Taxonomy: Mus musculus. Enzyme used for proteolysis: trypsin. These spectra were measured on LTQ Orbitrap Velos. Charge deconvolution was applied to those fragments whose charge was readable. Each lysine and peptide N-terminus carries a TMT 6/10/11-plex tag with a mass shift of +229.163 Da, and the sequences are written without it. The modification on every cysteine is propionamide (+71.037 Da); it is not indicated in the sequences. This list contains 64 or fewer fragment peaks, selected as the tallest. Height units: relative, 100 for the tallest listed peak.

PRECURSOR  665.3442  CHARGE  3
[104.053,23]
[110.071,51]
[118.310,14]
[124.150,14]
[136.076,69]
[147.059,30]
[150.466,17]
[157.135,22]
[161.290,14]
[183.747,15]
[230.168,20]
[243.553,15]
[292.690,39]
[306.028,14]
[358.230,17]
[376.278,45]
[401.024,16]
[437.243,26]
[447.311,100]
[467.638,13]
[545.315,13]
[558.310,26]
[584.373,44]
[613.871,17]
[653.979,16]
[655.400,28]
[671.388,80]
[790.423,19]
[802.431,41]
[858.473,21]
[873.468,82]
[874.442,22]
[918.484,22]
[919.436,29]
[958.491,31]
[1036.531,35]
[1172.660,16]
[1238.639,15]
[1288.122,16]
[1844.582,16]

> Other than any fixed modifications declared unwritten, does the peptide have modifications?
No.

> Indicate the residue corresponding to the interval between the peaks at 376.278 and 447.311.
The separation is 71.033, consistent with alanine (A) at residue mass 71.037.

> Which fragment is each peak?
y1 +K at 376.278; y2 +A at 447.311; y3 +H at 584.373; y3²⁺ at 292.690; y4 +A at 655.400; y6 +CE at 958.491; b4 at 558.310; b5 +L at 671.388; b6 +M at 802.431; b7 +A at 873.468; b8 +Y at 1036.531; imm(M) at 104.053; imm(H) at 110.071; imm(Y) at 136.076; tag ion at 230.168

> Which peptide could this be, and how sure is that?
AAADLMAYCEAHAK, near certain

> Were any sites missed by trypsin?
No site was missed.

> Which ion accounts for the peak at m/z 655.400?
The annotation at m/z 655.400 is y4, which stands for the last 4 residues (AHAK), charge 1+.